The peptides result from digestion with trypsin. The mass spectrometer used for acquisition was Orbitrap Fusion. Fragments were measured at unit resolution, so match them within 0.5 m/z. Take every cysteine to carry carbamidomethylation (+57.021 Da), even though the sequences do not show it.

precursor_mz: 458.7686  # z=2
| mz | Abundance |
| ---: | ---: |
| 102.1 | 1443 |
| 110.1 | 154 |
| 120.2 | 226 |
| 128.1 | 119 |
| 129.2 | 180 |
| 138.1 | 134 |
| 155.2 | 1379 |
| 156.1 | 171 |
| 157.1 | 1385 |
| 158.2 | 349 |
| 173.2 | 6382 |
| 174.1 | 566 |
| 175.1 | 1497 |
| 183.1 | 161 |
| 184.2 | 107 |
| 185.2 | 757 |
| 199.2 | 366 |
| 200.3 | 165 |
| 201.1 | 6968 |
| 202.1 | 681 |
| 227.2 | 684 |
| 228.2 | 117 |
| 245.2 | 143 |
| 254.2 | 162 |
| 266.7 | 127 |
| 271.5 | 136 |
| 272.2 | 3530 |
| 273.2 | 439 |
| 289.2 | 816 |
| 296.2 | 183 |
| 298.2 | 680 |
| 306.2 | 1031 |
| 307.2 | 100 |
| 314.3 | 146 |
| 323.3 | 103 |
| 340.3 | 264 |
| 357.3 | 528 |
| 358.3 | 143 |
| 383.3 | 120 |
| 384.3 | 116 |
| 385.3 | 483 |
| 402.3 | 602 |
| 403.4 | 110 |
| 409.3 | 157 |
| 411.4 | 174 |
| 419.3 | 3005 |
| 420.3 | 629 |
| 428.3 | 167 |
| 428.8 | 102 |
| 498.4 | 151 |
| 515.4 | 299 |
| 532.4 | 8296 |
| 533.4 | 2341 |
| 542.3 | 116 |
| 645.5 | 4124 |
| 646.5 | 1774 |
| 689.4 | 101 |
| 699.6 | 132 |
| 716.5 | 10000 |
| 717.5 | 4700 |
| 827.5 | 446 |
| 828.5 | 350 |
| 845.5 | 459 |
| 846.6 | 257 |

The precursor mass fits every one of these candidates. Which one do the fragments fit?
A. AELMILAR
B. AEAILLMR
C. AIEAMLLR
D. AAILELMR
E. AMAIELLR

Best fit: B

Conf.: 99%
Peaks accounted for:
y1: 175.1
y2: 306.2
y3: 419.3
y4: 532.4
y5: 645.5
y6: 716.5
y7: 845.5
b2: 201.1
b3: 272.2
b4: 385.3
y1-H2O: 157.1
y2-NH3: 289.2
y3-NH3: 402.3
y4-NH3: 515.4
y7-H2O: 827.5
a2: 173.2
a4: 357.3
y3-NH3 iso1: 403.4
y3 iso1: 420.3
y4 iso1: 533.4
y5 iso1: 646.5
y6 iso1: 717.5
y7 iso1: 846.6